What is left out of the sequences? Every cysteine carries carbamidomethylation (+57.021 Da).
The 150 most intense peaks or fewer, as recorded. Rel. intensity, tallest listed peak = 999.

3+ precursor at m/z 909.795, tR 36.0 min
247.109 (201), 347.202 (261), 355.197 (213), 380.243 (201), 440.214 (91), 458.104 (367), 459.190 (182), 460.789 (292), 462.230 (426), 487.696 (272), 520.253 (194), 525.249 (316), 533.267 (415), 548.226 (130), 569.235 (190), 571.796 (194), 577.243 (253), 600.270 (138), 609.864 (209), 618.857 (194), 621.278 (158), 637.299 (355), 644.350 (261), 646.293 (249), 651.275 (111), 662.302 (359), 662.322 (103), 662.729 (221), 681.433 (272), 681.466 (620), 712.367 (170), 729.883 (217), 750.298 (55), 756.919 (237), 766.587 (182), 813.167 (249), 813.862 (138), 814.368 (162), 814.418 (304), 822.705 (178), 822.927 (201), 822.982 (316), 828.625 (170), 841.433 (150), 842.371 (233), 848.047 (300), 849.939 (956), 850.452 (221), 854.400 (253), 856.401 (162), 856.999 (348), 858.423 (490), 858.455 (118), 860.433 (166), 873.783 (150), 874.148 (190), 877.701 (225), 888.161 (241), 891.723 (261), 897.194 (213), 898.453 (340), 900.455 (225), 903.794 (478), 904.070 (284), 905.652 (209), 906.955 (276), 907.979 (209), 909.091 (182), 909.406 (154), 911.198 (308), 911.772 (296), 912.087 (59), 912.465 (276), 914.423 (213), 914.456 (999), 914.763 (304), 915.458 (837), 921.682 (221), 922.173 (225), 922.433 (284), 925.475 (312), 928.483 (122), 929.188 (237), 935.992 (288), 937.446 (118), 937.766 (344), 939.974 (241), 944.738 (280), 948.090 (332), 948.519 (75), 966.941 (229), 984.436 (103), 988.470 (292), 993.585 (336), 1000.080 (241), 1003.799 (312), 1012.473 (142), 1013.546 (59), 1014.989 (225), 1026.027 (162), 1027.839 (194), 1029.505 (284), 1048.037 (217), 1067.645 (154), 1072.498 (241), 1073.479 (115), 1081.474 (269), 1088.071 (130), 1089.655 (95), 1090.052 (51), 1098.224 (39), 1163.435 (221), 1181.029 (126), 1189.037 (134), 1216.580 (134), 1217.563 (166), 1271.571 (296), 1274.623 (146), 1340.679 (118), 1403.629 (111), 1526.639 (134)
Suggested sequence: AVAGLLRPAAGSTAFEDANGPVEADTAR (90%)
Calculated mass: 2726.3624 Da; Bonds covered: 12 of 27; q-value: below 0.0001; Protein: Cytochrome c biogenesis ATP-binding export protein CcmA (ccmA, Q9A298); Position in protein: 49-76; Observed mass: 2726.363 Da
Annotation: 347.202 = y3 | 462.230 = y4 | 533.267 = y5 | 662.302 = y6 | 858.423 = y8 | 1029.505 = y10 | 681.433 = b7 | 460.789 = b10^2 | 618.857 = b14^2 | 756.919 = b16^2 | 814.418 = b17^2 | 849.939 = b18^2 | 906.955 = b19^2 | 1012.473 = y10-NH3 | 966.941 = y20-NH3^2 | 841.433 = b18-NH3^2 | 898.453 = b19-NH3^2 | 903.794 = p-H2O^3

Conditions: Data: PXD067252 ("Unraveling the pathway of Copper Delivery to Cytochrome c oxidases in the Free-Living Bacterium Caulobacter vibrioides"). The sample is from Caulobacter vibrioides NA1000. Sample conditions: strain: NA1000; material: whole cells. Digestion: trypsin. Mass spectrometer used: timsTOF Pro.